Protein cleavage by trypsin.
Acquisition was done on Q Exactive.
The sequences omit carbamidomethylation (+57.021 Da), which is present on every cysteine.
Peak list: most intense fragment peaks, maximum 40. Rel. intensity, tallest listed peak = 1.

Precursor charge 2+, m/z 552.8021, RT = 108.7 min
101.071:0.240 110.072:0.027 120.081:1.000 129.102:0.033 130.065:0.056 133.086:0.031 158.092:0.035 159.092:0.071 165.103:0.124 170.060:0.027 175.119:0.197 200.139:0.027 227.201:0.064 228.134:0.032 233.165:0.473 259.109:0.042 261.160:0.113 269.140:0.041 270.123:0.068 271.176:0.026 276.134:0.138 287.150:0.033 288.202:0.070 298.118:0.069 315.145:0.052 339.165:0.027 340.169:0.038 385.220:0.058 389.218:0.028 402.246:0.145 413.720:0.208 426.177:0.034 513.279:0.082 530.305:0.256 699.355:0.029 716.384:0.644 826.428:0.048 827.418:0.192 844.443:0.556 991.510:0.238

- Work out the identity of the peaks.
  y1+ at 175.119, y2+ at 288.202, y3+ at 402.246, y4+ at 530.305, y5+ at 716.384, y6+ at 844.443, y7+ at 991.510, b2+ at 261.160, b3+ at 389.218, y1-NH3+ at 158.092, y2-NH3+ at 271.176, y3-NH3+ at 385.220, y4-NH3+ at 513.279, y5-NH3+ at 699.355, y6-NH3+ at 827.418, a2+ at 233.165, internal-NL-CO at 200.139, internal-NL at 228.134, internal-FQ at 276.134, internal-QW-CO at 287.150, internal-QW at 315.145, immonium Q at 101.071, immonium F at 120.081, immonium W at 159.092

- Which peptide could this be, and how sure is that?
  IFQWQNLR
Estimated probability: 0.99

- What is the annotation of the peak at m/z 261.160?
  m/z 261.160 is due to b2+, that is, the first 2 residues (IF), charge 1+.

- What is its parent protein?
  Pregnancy zone protein-like (LOC611458, A0A8P0NTM6), residues 171 to 178; it is shared, with other genes numbering 9.

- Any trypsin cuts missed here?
  It has none.